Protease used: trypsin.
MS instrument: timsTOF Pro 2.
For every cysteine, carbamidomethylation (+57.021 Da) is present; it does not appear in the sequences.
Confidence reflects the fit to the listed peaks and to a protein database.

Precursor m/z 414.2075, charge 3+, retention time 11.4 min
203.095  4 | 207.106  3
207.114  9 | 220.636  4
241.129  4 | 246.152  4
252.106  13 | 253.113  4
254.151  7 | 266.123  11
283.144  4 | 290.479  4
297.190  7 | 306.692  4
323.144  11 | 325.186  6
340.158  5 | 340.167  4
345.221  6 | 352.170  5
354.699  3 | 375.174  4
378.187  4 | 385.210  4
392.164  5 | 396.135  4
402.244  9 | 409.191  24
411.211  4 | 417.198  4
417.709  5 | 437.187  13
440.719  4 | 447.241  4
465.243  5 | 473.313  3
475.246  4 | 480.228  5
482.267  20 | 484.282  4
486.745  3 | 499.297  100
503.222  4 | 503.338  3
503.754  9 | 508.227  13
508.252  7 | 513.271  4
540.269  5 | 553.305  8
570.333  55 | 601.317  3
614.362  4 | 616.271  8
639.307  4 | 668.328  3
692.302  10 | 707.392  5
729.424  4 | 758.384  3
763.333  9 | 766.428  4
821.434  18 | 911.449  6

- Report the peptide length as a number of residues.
  Length: 14 residues.

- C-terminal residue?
  R, that is, arginine.

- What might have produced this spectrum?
    SFGGAGGHAPGVAR, 99%

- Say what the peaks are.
  207.114,a2
246.152,y2
252.106,internal GGH
254.151,internal PGV
266.123,internal GHA
323.144,internal AGGH
325.186,internal APGV
345.221,y3
402.244,y4
475.246,y11(2+)
482.267,y5-NH3
499.297,y5
503.754,y12(2+)
553.305,y6-NH3
570.333,y6
707.392,y7
821.434,y9